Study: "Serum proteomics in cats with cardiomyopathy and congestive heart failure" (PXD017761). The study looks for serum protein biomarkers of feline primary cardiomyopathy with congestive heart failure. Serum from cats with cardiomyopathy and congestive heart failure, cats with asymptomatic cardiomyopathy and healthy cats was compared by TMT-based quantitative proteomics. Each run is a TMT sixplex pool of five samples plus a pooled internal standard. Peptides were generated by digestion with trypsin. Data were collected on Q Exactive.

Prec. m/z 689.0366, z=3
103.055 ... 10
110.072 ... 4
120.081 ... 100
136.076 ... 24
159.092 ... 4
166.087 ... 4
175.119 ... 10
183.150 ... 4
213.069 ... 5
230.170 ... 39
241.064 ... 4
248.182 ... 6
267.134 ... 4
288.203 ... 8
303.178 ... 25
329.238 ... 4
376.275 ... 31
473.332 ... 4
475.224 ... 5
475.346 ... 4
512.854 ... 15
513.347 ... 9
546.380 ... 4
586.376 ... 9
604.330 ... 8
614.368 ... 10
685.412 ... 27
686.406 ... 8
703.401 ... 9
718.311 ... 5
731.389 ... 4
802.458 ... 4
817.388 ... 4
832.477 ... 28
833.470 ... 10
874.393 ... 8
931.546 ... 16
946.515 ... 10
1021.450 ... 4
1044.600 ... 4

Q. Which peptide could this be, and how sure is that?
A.
  [TMT6plex]-VDGIAFVIFGVQDGDQR, very strong

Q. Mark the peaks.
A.
120.081,immonium F
175.119,y1+
230.170,whole tag
303.178,y2+
329.238,b1+
475.224,y4+
586.376,a4+
614.368,b4+
685.412,b5+
718.311,y6+
817.388,y7+
832.477,b6+
874.393,y8+
931.546,b7+

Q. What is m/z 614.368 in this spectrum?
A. m/z 614.368: b4+, the first 4 residues (VDGI), charge 1+.

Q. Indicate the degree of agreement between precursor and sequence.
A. The m/z should be 689.0354 in theory, so the error is +1.8 ppm.

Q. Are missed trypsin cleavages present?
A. There are none.